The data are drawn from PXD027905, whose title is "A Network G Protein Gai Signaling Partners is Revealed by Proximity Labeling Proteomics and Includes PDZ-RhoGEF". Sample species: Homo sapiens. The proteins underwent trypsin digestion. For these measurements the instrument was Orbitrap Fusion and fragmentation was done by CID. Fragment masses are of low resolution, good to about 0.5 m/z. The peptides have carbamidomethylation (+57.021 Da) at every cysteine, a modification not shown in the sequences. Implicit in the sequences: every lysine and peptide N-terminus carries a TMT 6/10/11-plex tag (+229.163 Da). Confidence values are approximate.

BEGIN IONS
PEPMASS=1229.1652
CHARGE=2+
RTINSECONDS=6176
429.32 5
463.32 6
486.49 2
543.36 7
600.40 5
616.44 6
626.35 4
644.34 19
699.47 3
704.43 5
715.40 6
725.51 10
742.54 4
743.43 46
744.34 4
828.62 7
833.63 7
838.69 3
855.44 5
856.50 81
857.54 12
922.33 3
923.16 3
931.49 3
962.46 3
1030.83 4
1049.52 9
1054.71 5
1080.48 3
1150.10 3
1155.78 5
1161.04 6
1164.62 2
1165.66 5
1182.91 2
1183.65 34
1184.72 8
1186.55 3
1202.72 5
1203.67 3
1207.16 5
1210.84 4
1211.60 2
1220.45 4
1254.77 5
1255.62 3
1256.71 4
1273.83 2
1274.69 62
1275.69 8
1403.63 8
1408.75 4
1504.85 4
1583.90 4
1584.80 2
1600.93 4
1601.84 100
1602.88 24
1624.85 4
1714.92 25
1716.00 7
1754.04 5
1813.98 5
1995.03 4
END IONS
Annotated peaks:
  463.32 y2
  704.43 y4
  833.63 y5
  962.46 y6
  1049.52 y7
  1274.69 y9
  1403.63 y10
  1504.85 y11
  1601.84 y12
  1714.92 y13
  1813.98 y14
  429.32 b2
  543.36 b4
  644.34 b5
  743.43 b6
  856.50 b7
  1054.71 b9
  1183.65 b10
  1408.75 b12
  1624.85 b14
  1995.03 b17
  1256.71 y9-H2O
  1583.90 y12-H2O
  626.35 b5-H2O
  725.51 b6-H2O
  1165.66 b10-H2O
  616.44 a5
  715.40 a6
  828.62 a7
  744.34 b6 isotope
  857.54 b7 isotope
  1184.72 b10 isotope
  1275.69 y9 isotope
  1602.88 y12 isotope
  1716.00 y13 isotope
Call: AQGGTVLPTEPQSEEQLSK (confident)
Theoretical neutral mass: 2456.3164 Da | Mass error: -0.2 ppm | Bond coverage: 13 of 18 | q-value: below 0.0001 | Protein: Golgin subfamily B member 1 (GOLGB1, Q14789) | Species: Homo sapiens | Observed mass: 2456.316 Da | Order not shown by the fragments: A1-Q2, P11-Q12, Q16-L17, S18-K19